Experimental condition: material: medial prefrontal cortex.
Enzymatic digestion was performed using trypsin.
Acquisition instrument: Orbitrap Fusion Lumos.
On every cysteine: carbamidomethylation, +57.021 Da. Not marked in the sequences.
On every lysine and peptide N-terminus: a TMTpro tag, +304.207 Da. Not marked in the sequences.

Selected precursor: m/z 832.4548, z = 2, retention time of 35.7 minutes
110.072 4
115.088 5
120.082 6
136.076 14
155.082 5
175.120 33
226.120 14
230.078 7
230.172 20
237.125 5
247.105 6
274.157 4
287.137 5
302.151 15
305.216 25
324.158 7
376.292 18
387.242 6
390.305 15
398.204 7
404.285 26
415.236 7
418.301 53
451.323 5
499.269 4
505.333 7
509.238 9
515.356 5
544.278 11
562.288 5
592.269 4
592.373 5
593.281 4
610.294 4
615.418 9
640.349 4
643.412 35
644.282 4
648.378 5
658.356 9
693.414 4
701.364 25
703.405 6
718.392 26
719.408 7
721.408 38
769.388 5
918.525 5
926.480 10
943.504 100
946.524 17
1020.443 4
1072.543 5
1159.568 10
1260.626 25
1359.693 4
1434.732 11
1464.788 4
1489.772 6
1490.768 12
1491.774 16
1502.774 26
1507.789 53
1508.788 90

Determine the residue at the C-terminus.
R = arginine.

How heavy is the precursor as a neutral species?
1662.895 Da. Working: subtract the proton mass 1.00728 from the m/z, then multiply by 2.

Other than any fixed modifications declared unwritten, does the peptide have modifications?
No, there is none to report.

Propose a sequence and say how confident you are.
* VTSEPQPGFLER (99%)

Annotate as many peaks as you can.
immonium F = 120.082; y1 = 175.120; y2-NH3 = 287.137; int. PGF = 302.151; cleaved tag = 305.216; a1 = 376.292; b1 = 404.285; int. PGFL = 415.236; b2 = 505.333; int. PGFLE = 544.278; b3 = 592.373; int. PQPGFL = 640.349; a4 = 693.414; y6-NH3 = 701.364; b4-H2O = 703.405; y6 = 718.392; b4 = 721.408; a6 = 918.525; y8-NH3 = 926.480; y8 = 943.504; b6 = 946.524; y9 = 1072.543; y10 = 1159.568; y11 = 1260.626

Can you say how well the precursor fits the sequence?
Compared with the calculated m/z (832.4524), the error amounts to +2.9 ppm.

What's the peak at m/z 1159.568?
m/z 1159.568 is labelled y10, which refers to the last 10 residues (SEPQPGFLER), charge 1+.

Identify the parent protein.
Transmembrane protein 43 (Tmem43, Q9DBS1), residues 17 to 28.